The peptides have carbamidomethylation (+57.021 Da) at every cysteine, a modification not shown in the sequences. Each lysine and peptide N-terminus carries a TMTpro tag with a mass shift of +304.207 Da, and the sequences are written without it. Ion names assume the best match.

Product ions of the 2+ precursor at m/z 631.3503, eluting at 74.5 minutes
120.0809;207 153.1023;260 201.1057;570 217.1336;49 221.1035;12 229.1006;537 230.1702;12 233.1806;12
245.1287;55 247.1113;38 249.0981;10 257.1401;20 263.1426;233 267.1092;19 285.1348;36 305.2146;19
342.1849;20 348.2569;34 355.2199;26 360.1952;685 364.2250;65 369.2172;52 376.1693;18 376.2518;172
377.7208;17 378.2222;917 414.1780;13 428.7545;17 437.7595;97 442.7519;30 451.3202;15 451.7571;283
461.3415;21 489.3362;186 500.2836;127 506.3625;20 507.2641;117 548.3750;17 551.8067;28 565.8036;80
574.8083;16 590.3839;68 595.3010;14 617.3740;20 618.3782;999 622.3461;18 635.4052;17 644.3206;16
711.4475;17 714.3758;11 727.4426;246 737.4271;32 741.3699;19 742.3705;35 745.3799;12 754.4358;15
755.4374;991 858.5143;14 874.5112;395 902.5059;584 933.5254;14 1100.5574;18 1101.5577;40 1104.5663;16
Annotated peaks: 263.14 (y2), 360.20 (y3), 507.26 (y4), 644.32 (y5), 376.25 (b1), 489.34 (b2), 618.38 (b3), 755.44 (b4), 378.22 (b4++), 902.51 (b5), 451.76 (b5++), 500.28 (b6++), 565.80 (b7++), 342.18 (y3-H2O), 737.43 (b4-H2O), 369.22 (b4-H2O++), 442.75 (b5-H2O++), 348.26 (a1), 461.34 (a2), 590.38 (a3), 727.44 (a4), 874.51 (a5), 622.35 (precursor-H2O++), 201.11 (int. PM-CO), 217.13 (int. FP-CO), 229.10 (int. PM), 245.13 (int. FP), 249.10 (int. EH-H2O), 257.14 (int. HF-CO), 267.11 (int. EH), 285.13 (int. HF), 376.17 (int. FPM), 414.18 (int. EHF), 120.08 (imm. F), 305.21 (intact tag)
Proposed sequence: ALEHFPML
Posterior probability: 99%
Formula: C53[13C]7H93N11[15N]2O14S | Explained intensity: 90% | From protein: Glycerol-3-phosphate dehydrogenase, mitochondrial (Gpd2, Q64521) | Protein positions: 200-207

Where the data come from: Organism: Mus musculus. Sample details: extract: streptavidin-enriched biotinylated proteins; fraction: fraction 6. Protease used: trypsin. Fragmentation type: HCD.